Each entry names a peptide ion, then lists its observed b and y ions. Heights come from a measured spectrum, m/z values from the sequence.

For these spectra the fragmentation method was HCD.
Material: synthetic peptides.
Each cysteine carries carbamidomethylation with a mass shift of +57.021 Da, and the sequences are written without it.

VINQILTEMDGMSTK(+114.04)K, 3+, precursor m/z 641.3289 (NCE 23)
pic 147.113 intensité 8 [y1]
pic 213.160 intensité 20 [b2]
pic 327.203 intensité 3 [b3]
pic 383.200 intensité 3 [y6 2+]
pic 389.251 intensité 2 [y2]
pic 455.261 intensité 6 [b4]
pic 490.298 intensité 4 [y3]
pic 506.234 intensité 4 [y8 2+]
pic 568.345 intensité 8 [b5]
pic 577.330 intensité 16 [y4]
pic 621.279 intensité 7 [y10 2+]
pic 677.821 intensité 19 [y11 2+]
pic 681.429 intensité 7 [b6]
pic 708.371 intensité 5 [y5]
pic 734.363 intensité 12 [y12 2+]
pic 765.392 intensité 12 [y6]
pic 798.392 intensité 12 [y13 2+]
pic 855.413 intensité 100 [y14 2+]
pic 880.419 intensité 12 [y7]
pic 911.520 intensité 9 [b8]
pic 911.956 intensité 13 [y15 2+]
pic 1011.460 intensité 6 [y8]
pic 1140.502 intensité 4 [y9]
pic 1241.550 intensité 5 [y10]

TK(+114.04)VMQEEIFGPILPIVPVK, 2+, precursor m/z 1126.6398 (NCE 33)
pic 147.113 intensité 16 [y1]
pic 246.181 intensité 7 [y2]
pic 343.234 intensité 100 [y3]
pic 344.193 intensité 27 [b2]
pic 442.302 intensité 22 [y4]
pic 443.261 intensité 45 [b3]
pic 555.386 intensité 2 [y5]
pic 574.302 intensité 16 [b4]
pic 652.439 intensité 73 [y6]
pic 702.360 intensité 11 [b5]
pic 744.382 intensité 2 [b12 2+]
pic 765.523 intensité 17 [y7]
pic 831.403 intensité 14 [b6]
pic 960.445 intensité 16 [b7]
pic 975.660 intensité 19 [y9]
pic 1032.682 intensité 44 [y10]
pic 1073.530 intensité 18 [b8]
pic 1179.750 intensité 35 [y11]
pic 1220.598 intensité 14 [b9]
pic 1277.620 intensité 9 [b10]
pic 1292.834 intensité 12 [y12]
pic 1421.877 intensité 11 [y13]
pic 1487.756 intensité 4 [b12]
pic 1550.919 intensité 12 [y14]
pic 1600.840 intensité 6 [b13]
pic 1678.978 intensité 6 [y15]
pic 1810.018 intensité 8 [y16]
pic 1909.087 intensité 4 [y17]

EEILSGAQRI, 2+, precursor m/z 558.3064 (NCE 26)
pic 259.092 intensité 37 [b2]
pic 288.203 intensité 3 [y2]
pic 316.180 intensité 1 [y6 2+]
pic 372.177 intensité 23 [b3]
pic 372.722 intensité 6 [y7 2+]
pic 416.262 intensité 5 [y3]
pic 429.264 intensité 2 [y8 2+]
pic 485.261 intensité 4 [b4]
pic 487.299 intensité 5 [y4]
pic 544.320 intensité 44 [y5]
pic 572.293 intensité 2 [b5]
pic 631.352 intensité 100 [y6]
pic 744.436 intensité 57 [y7]
pic 857.520 intensité 22 [y8]

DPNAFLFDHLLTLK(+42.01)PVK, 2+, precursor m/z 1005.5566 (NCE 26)
pic 327.130 intensité 8 [b3]
pic 343.234 intensité 82 [y3]
pic 398.167 intensité 20 [b4]
pic 513.340 intensité 19 [y4]
pic 545.235 intensité 25 [b5]
pic 658.320 intensité 22 [b6]
pic 727.471 intensité 8 [y6]
pic 805.388 intensité 7 [b7]
pic 806.977 intensité 10 [y13 2+]
pic 840.555 intensité 9 [y7]
pic 899.517 intensité 17 [y15 2+]
pic 948.043 intensité 100 [y16 2+]
pic 953.639 intensité 6 [y8]
pic 1057.474 intensité 6 [b9]
pic 1090.698 intensité 8 [y9]
pic 1205.725 intensité 21 [y10]
pic 1283.642 intensité 7 [b11]
pic 1352.794 intensité 24 [y11]
pic 1465.878 intensité 19 [y12]
pic 1612.946 intensité 7 [y13]
pic 1667.879 intensité 29 [b14]

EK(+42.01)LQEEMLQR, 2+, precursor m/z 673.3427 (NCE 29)
pic 175.119 intensité 16 [y1]
pic 300.155 intensité 52 [b2]
pic 303.178 intensité 22 [y2]
pic 413.239 intensité 36 [b3]
pic 416.262 intensité 16 [y3]
pic 467.227 intensité 3 [y7 2+]
pic 541.298 intensité 3 [b4]
pic 547.302 intensité 24 [y4]
pic 608.821 intensité 9 [y9 2+]
pic 670.341 intensité 3 [b5]
pic 676.345 intensité 39 [y5]
pic 805.387 intensité 68 [y6]
pic 933.446 intensité 78 [y7]
pic 1046.530 intensité 100 [y8]

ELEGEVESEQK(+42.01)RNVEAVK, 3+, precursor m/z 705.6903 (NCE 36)
pic 147.113 intensité 100 [y1]
pic 243.134 intensité 55 [b2]
pic 246.181 intensité 55 [y2]
pic 317.218 intensité 66 [y3]
pic 372.177 intensité 3 [b3]
pic 446.261 intensité 27 [y4]
pic 545.329 intensité 3 [y5]
pic 557.322 intensité 14 [y9 2+]
pic 621.844 intensité 14 [y10 2+]
pic 659.372 intensité 8 [y6]
pic 665.360 intensité 67 [y11 2+]
pic 729.881 intensité 91 [y12 2+]
pic 779.415 intensité 80 [y13 2+]
pic 815.473 intensité 18 [y7]
pic 843.936 intensité 13 [y14 2+]
pic 872.447 intensité 72 [y15 2+]
pic 936.969 intensité 42 [y16 2+]
pic 1113.637 intensité 16 [y9]
pic 1329.712 intensité 22 [y11]
pic 1458.755 intensité 15 [y12]

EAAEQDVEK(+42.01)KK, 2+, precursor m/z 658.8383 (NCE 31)
pic 147.113 intensité 26 [y1]
pic 201.087 intensité 89 [b2]
pic 272.124 intensité 28 [b3]
pic 275.208 intensité 26 [y2]
pic 337.216 intensité 1 [y5 2+]
pic 401.167 intensité 12 [b4]
pic 445.313 intensité 39 [y3]
pic 458.759 intensité 20 [y7 2+]
pic 523.280 intensité 25 [y8 2+]
pic 529.225 intensité 4 [b5]
pic 558.798 intensité 100 [y9 2+]
pic 574.356 intensité 40 [y4]
pic 594.317 intensité 34 [y10 2+]
pic 644.252 intensité 8 [b6]
pic 673.424 intensité 55 [y5]
pic 743.321 intensité 4 [b7]
pic 788.451 intensité 95 [y6]
pic 872.363 intensité 3 [b8]
pic 916.510 intensité 72 [y7]
pic 1045.552 intensité 51 [y8]
pic 1116.589 intensité 40 [y9]
pic 1170.564 intensité 7 [b10]
pic 1187.627 intensité 3 [y10]

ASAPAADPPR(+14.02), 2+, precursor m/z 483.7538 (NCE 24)
pic 159.076 intensité 1 [b2]
pic 230.114 intensité 1 [b3]
pic 369.201 intensité 100 [y7 2+]
pic 383.240 intensité 26 [y3]
pic 398.203 intensité 1 [b5]
pic 404.719 intensité 20 [y8 2+]
pic 498.267 intensité 5 [y4]
pic 569.304 intensité 7 [y5]
pic 584.267 intensité 1 [b7]
pic 640.341 intensité 6 [y6]
pic 737.394 intensité 19 [y7]
pic 808.431 intensité 1 [y8]

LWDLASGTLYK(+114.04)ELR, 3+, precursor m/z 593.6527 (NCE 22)
pic 175.119 intensité 3 [y1]
pic 288.203 intensité 4 [y2]
pic 300.171 intensité 28 [b2]
pic 411.727 intensité 4 [y5 2+]
pic 415.198 intensité 9 [b3]
pic 417.246 intensité 3 [y3]
pic 468.269 intensité 3 [y6 2+]
pic 528.282 intensité 2 [b4]
pic 547.304 intensité 3 [y8 2+]
pic 590.820 intensité 9 [y9 2+]
pic 599.319 intensité 2 [b5]
pic 626.338 intensité 15 [y10 2+]
pic 659.383 intensité 6 [y4]
pic 682.880 intensité 12 [y11 2+]
pic 740.394 intensité 100 [y12 2+]
pic 822.447 intensité 9 [y5]
pic 833.433 intensité 23 [y13 2+]
pic 844.420 intensité 2 [b8]
pic 935.531 intensité 3 [y6]
pic 1093.600 intensité 2 [y8]
pic 1180.632 intensité 2 [y9]

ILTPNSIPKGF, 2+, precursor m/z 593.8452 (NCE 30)
pic 166.086 intensité 4 [y1]
pic 223.108 intensité 9 [y2]
pic 227.175 intensité 87 [b2]
pic 328.223 intensité 29 [b3]
pic 351.203 intensité 6 [y3]
pic 430.237 intensité 85 [y8 2+]
pic 448.255 intensité 100 [y4]
pic 480.761 intensité 53 [y9 2+]
pic 561.340 intensité 7 [y5]
pic 626.351 intensité 1 [b6]
pic 648.372 intensité 10 [y6]
pic 739.435 intensité 3 [b7]
pic 762.414 intensité 13 [y7]
pic 859.467 intensité 72 [y8]
pic 960.515 intensité 32 [y9]
pic 1073.599 intensité 6 [y10]

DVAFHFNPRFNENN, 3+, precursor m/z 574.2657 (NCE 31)
pic 215.103 intensité 43 [b2]
pic 286.140 intensité 11 [b3]
pic 359.171 intensité 11 [b6 2+]
pic 416.193 intensité 12 [b7 2+]
pic 433.208 intensité 2 [b4]
pic 445.709 intensité 22 [y7 2+]
pic 464.719 intensité 5 [b8 2+]
pic 570.267 intensité 11 [b5]
pic 644.794 intensité 26 [y10 2+]
pic 717.336 intensité 14 [b6]
pic 718.329 intensité 9 [y11 2+]
pic 753.847 intensité 35 [y12 2+]
pic 793.359 intensité 18 [y6]
pic 803.381 intensité 9 [y13 2+]
pic 831.378 intensité 100 [b7]
pic 890.411 intensité 37 [y7]
pic 928.431 intensité 3 [b8]
pic 1004.454 intensité 18 [y8]
pic 1151.523 intensité 17 [y9]

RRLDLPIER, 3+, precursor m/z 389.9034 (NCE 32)
pic 157.108 intensité 5 [b2 2+]
pic 175.119 intensité 24 [y1]
pic 257.653 intensité 9 [y4 2+]
pic 271.164 intensité 100 [b4 2+]
pic 304.162 intensité 5 [y2]
pic 313.210 intensité 3 [b2]
pic 327.706 intensité 12 [b5 2+]
pic 376.232 intensité 10 [b6 2+]
pic 417.246 intensité 13 [y3]
pic 432.774 intensité 8 [b7 2+]
pic 506.301 intensité 3 [y8 2+]
pic 514.298 intensité 38 [y4]
pic 541.320 intensité 2 [b4]
pic 627.382 intensité 24 [y5]
pic 855.493 intensité 2 [y7]